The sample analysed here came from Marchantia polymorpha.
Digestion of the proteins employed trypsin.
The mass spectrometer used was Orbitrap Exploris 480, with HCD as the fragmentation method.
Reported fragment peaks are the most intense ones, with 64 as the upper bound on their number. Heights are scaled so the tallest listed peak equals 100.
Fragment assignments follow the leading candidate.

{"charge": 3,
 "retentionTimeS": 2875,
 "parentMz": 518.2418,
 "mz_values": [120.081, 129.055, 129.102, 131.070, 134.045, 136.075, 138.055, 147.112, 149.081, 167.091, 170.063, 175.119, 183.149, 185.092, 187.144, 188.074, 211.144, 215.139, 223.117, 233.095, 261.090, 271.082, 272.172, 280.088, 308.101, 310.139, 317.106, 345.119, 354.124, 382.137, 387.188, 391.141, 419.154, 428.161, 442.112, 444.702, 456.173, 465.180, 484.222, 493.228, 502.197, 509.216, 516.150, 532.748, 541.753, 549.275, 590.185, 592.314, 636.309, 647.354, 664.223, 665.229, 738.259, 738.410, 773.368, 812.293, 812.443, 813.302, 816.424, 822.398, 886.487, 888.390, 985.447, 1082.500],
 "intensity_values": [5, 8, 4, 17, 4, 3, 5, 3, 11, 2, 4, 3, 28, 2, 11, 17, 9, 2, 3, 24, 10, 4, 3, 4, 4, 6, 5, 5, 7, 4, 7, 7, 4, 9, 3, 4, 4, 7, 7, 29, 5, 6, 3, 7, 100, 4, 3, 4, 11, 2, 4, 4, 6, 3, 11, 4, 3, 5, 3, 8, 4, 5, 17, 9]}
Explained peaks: y1 +R at 175.119; y2 +P at 272.172; y4 +YN at 549.275; y5 +S at 636.309; y6 +H at 773.368; y6++ at 387.188; y7 +D at 888.390; y7++ at 444.702; y8 +P at 985.447; y8++ at 493.228; y9 +P at 1082.500; y9++ at 541.753; b2 +ME at 261.090; y8-H2O++ at 484.222; y9-H2O++ at 532.748; a2 at 233.095; int. PL-CO at 183.149; int. PL at 211.144; int. PPD at 310.139; Imm-Y at 136.075
Sequence: MEPLPPDHSYNPR (prob. 99%)
Precursor mass error: -6.7 ppm
Share of listed intensity explained: 56%
Bonds covered: 9 of 12
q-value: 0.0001
Protein match: Nucleobase-ascorbate transporter 12 (AXG93_1433s1060, A0A176W8P5)
Protein's organism: Marchantia polymorpha
Precursor neutral mass: 1551.704 Da
Order not shown by the fragments: M1-E2, P3-L4, Y10-N11